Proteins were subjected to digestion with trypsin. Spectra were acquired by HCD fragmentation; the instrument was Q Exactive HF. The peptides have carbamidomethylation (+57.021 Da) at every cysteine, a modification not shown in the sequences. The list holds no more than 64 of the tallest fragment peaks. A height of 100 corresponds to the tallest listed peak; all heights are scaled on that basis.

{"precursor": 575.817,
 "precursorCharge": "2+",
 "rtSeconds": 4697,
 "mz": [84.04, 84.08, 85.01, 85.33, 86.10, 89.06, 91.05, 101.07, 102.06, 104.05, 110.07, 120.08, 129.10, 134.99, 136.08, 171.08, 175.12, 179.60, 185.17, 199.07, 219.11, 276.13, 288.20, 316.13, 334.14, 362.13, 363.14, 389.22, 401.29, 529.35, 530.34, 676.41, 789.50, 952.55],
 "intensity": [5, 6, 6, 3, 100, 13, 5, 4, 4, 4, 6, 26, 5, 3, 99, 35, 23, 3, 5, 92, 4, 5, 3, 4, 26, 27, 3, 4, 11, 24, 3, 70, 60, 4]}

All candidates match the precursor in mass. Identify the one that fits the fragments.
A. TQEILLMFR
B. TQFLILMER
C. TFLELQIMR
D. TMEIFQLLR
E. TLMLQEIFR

D.

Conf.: 0.99
Annotation: y1 175.12, y2 288.20, y3 401.29, y4 529.35, y5 676.41, y6 789.50, b3 362.13, internal-FQ 276.13, internal-IFQ 389.22, immonium E-H2O 84.04, immonium L/I 86.10, immonium Q 101.07, immonium E 102.06, immonium M 104.05, immonium F 120.08